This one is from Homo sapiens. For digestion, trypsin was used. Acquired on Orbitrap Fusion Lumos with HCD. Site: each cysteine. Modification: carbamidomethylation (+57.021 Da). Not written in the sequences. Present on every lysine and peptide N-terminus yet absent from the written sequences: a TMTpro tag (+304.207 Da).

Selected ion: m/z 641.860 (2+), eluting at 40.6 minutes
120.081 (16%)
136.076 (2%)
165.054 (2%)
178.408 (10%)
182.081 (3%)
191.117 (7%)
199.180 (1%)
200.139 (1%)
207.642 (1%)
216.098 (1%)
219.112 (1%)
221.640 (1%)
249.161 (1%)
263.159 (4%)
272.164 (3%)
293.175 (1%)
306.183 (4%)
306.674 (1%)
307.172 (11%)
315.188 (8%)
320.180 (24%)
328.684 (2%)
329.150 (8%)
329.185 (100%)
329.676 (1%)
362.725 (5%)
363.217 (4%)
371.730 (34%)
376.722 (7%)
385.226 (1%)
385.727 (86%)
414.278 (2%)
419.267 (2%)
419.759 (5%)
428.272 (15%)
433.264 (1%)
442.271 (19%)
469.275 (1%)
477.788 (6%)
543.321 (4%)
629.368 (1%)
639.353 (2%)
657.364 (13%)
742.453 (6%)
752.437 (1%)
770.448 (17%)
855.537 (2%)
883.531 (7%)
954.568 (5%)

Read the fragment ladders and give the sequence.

Precursor m/z 641.860 at 2+ works out to 1281.705 Da neutral mass.

Reading from the N-terminal end, the b series starts at a proton (1.007):
b1 442.271: +441.264 = H with the terminal +304.21
b2 543.321: +101.050 = T
b3 657.364: +114.043 = N
b4 770.448: +113.084 = L/I
b5 883.531: +113.083 = L/I
b6 954.568: +71.037 = A
Mass difference, last b ion to MH+ minus H2O: 310.13 = possibly F + Y

Partial sequence: HTNLLA{310.13}. L stands for leucine or isoleucine, which have the same mass.

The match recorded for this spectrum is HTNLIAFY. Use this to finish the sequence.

The gap of 310.13 is FY, calculated 310.132.
The peptide's calculated mass is 1281.704 Da.

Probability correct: 99%
Ion assignments: {"imm F": 120.08, "imm Y": 136.08, "y1": 182.08, "internal AF-CO": 191.12, "internal TN": 216.10, "internal AF": 219.11, "y2": 329.15, "b4-H2O++": 376.72, "b4++": 385.73, "a1": 414.28, "b5-H2O++": 433.26, "b1": 442.27, "b6-NH3++": 469.28, "b6++": 477.79, "b2": 543.32, "a3": 629.37, "b3-H2O": 639.35, "b3": 657.36, "a4": 742.45, "b4-H2O": 752.44, "b4": 770.45, "a5": 855.54, "b5": 883.53, "b6": 954.57}